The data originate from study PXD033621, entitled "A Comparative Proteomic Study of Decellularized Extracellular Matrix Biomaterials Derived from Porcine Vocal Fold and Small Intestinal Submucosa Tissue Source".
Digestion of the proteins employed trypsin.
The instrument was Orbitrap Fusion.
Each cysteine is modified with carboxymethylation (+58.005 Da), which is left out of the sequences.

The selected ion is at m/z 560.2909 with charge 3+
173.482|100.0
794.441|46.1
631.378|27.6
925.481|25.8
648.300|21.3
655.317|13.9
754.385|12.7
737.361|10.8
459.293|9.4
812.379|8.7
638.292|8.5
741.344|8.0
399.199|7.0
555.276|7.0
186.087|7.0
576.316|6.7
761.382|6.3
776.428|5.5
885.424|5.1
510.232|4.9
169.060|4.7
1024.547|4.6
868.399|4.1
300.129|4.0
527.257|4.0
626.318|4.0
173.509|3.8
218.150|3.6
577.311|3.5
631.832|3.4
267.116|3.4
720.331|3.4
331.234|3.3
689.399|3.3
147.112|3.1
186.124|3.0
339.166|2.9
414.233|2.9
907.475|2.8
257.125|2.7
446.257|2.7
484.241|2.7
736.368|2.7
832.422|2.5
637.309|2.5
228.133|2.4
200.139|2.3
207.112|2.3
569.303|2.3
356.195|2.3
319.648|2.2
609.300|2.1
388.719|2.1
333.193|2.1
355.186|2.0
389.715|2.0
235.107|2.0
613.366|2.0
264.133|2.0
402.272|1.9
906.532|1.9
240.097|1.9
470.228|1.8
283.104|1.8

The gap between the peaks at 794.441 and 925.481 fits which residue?
Between the peaks lies a gap of 131.040, matching methionine (M), for which the residue mass is 131.040.

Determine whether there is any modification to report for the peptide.
No, nothing to report.

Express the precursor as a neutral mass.
The neutral mass is 1677.851 Da, from (m/z − 1.00728) × 3.

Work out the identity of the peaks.
147.112 = y1 +K, 218.150 = y2 +A, 331.234 = y3 +L, 402.272 = y4 +A, 459.293 = y5 +G, 631.378 = y7 +AT, 794.441 = y8 +Y, 925.481 = y9 +M, 1024.547 = y10 +V, 186.087 = b2 +GQ, 300.129 = b3 +N, 399.199 = b4 +V, 527.257 = b5 +Q, 655.317 = b6 +Q, 754.385 = b7 +V, 885.424 = b8 +M, 200.139 = y2-18, 613.366 = y7-18, 776.428 = y8-18, 388.719 = y8-18^2, 907.475 = y9-18, 631.832 = y12-18^2, 169.060 = b2-17, 283.104 = b3-17, 510.232 = b5-17, 637.309 = b6-18, 638.292 = b6-17, 736.368 = b7-18, 737.361 = b7-17, 868.399 = b8-17, 207.112 = internal YA-28, 228.133 = internal VQ, 235.107 = internal YA, 257.125 = internal QQ, 356.195 = internal VQQ

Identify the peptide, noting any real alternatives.
GQNVQQVMYATGALAK
ID confidence: 99%